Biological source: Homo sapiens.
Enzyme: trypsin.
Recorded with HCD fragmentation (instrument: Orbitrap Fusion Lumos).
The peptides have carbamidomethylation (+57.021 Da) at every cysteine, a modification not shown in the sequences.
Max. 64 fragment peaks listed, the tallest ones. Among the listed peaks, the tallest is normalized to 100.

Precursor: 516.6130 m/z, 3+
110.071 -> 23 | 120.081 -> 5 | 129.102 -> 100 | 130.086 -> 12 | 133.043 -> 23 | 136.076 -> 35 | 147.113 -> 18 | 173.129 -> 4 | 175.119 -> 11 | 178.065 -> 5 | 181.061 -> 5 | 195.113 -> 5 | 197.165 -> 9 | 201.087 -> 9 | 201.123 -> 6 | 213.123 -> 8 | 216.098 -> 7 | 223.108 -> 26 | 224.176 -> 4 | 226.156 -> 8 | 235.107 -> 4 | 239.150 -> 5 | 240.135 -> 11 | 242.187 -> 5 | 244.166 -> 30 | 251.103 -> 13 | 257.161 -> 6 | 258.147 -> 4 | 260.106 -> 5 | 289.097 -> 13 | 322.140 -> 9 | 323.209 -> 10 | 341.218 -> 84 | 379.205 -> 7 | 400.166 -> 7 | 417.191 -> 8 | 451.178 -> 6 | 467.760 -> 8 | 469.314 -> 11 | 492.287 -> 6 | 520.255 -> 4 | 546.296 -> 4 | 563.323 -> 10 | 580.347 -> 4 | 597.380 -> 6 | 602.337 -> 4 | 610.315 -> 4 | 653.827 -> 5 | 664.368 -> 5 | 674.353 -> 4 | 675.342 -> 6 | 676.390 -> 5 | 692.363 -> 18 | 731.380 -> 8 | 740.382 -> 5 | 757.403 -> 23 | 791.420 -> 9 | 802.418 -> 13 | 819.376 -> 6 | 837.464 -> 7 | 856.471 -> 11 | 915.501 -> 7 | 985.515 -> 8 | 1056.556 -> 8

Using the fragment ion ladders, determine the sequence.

Precursor record: m/z 516.6130 | charge 3+ | neutral mass 1546.817 Da.

y series, C-terminal residue first, counted from water plus a proton (19.018):
y1 147.113: +128.095 = K
y2 244.166: +97.053 = P
y3 341.218: +97.052 = P
y4 469.314: +128.096 = K
y5 597.380: +128.066 = Q
y6 757.403: +160.023 = C(+57.02)
y7 856.471: +99.068 = V
y8 985.515: +129.044 = E
y9 1056.556: +71.041 = A
From: last y ion; to: whole peptide (MH+); difference: 491.27 = a stretch that the mass alone does not identify

b series, N-terminal end first, starting from the mass of a proton (1.007):
b2 242.187: +241.180 = a gap that fits K + L/I (order open)
b4 492.287: +250.100 = a gap that fits S + Y (order open)
b5 563.323: +71.036 = A
b6 692.363: +129.040 = E

Sequence with mass gaps: {241.180}{250.100}AEVCQKPPK.

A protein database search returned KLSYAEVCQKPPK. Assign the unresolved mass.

KL accounts for the 241.180 gap (calc. 241.179).
SY accounts for the 250.100 gap (calc. 250.095).
Whole peptide: calculated 1546.818 Da, measured 1546.817.

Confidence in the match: high
Fragment ions: y(1)-18 at 129.102, y(3) at 341.218, imm. Y at 136.076, y(2) at 244.166, internal SY-28 at 223.108, y(6) at 757.403, imm. C(cam) at 133.043, b(6) at 692.363, y(1) at 147.113, internal CQ at 289.097, internal SY at 251.103, y(1)-17 at 130.086, y(7) at 856.471, y(4) at 469.314, y(3)-18 at 323.209, b(5) at 563.323, internal AE at 201.087, internal SYA at 322.140, y(9) at 1056.556, internal CQK at 417.191, y(2)-18 at 226.156, y(8) at 985.515, y(6)^2 at 379.205, b(6)-17 at 675.342, internal LS at 201.123, y(5) at 597.380, internal QK at 257.161, b(4) at 492.287, y(11)^2 at 653.827, b(2) at 242.187, a(6) at 664.368, internal PP at 195.113, internal VC at 260.106, y(6)-17 at 740.382, b(5)-17 at 546.296, y(10)^2 at 610.315, b(6)-18 at 674.353, b(2)-18 at 224.176, internal YA at 235.107, internal LS-28 at 173.129, y(5)-17 at 580.347